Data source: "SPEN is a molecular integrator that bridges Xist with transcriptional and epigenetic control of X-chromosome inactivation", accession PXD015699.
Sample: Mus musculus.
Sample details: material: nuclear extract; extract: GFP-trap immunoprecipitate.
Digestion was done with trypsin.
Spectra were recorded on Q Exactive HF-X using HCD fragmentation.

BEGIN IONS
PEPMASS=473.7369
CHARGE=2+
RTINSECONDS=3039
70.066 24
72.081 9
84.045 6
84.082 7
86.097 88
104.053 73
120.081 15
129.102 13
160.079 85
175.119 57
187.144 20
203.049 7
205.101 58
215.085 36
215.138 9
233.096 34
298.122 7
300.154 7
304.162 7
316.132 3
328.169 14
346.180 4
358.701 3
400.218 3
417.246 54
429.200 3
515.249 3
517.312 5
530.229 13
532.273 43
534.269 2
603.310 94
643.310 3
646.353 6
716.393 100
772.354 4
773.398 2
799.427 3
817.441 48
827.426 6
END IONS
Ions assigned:
- y1+ +R, 175.119
- y2+ +E, 304.162
- y3+ +I, 417.246
- y4+ +D, 532.273
- y5+ +A, 603.310
- y6+ +L, 716.393
- y6++, 358.701
- y7+ +T[-18.0106], 799.427
- y7++, 400.218
- b5+, 530.229
- b6+ +I, 643.310
- b7+ +E, 772.354
- y4-NH3+, 515.249
- int(LAD), 300.154
- int(ADIE), 429.200
- immonium E-H2O, 84.045
- immonium L/I, 86.097
- immonium M, 104.053
What it could be:
* M[+15.9949]T[-18.0106]LADIER	fairly high
Mods: oxidation on M1 and dehydration on T2; Theoretical neutral mass: 945.4590 Da; Share of listed intensity explained: 58%; Backbone bonds with an ion: 7 of 7